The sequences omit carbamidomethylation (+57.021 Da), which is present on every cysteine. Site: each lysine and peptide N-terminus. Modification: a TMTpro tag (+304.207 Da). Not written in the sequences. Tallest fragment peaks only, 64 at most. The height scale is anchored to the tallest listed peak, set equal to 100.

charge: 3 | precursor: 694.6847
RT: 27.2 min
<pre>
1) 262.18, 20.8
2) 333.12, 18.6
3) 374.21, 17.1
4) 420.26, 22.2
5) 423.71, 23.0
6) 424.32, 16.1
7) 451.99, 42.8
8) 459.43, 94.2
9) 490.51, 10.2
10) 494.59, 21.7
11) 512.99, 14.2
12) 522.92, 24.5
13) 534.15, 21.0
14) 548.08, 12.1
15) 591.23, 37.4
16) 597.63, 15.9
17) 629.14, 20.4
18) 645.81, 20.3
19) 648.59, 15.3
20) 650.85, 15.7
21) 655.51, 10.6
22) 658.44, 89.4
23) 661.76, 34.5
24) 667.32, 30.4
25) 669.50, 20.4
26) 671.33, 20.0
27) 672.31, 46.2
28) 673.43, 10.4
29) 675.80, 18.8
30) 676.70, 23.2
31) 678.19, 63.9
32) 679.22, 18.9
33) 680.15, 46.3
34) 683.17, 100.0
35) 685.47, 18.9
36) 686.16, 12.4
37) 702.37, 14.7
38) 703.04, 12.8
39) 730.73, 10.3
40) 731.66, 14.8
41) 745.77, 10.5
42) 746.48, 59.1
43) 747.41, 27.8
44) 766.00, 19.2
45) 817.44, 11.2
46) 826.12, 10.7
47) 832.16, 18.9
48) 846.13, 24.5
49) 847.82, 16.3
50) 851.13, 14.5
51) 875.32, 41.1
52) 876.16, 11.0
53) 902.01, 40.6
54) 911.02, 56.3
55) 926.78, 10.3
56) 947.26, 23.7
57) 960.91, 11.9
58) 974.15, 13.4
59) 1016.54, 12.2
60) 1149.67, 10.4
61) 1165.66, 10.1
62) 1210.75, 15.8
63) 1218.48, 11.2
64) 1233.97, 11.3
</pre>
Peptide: AQTAAVAAEDTASGNSASR - secure
Precursor error: +0.6 ppm; Share of listed intensity explained: 43%; Bond coverage: 9 of 18; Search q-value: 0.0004; Measured neutral mass: 2081.032 Da; Order taken from the database: A1-A7, E9-T11, S18-R19
Assignments: 262.18 y2, 333.12 y3, 420.26 y4, 459.43 b7²⁺, 534.15 y5, 548.08 y11²⁺, 591.23 y6, 658.44 b11-H2O²⁺ or b4-H2O, 667.32 b11²⁺, 678.19 y7, 679.22 y7 13C, 703.04 b12²⁺, 746.48 b13²⁺, 766.00 b14-H2O²⁺, 832.16 b15²⁺, 875.32 b16²⁺, 902.01 b17-H2O²⁺, 911.02 b17²⁺, 1165.66 y12

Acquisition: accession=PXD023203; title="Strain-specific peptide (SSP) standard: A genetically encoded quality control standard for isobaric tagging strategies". The sample derives from Mus musculus. Mouse liver proteins digested with trypsin, peptides labelled with TMTpro 16-plex, pooled 1:1 across channels, C18 SPE; Orbitrap Eclipse LC-MS with hrMS2, SPS-MS3 or RTS-MS3 acquisition, with or without FAIMS. Experimental condition: material: liver; mixed channels: liver from 8 mouse strains (129S1/SvImJ, A/J, C57BL/6J, CAST/EiJ, NOD/ShiLtJ, NZO/HlLtJ, PWK/PhJ, WSB/EiJ). Enzyme: trypsin. Instrument: Orbitrap Eclipse; fragmentation: CID. Low-resolution MS/MS; allow 0.5 m/z on fragment masses.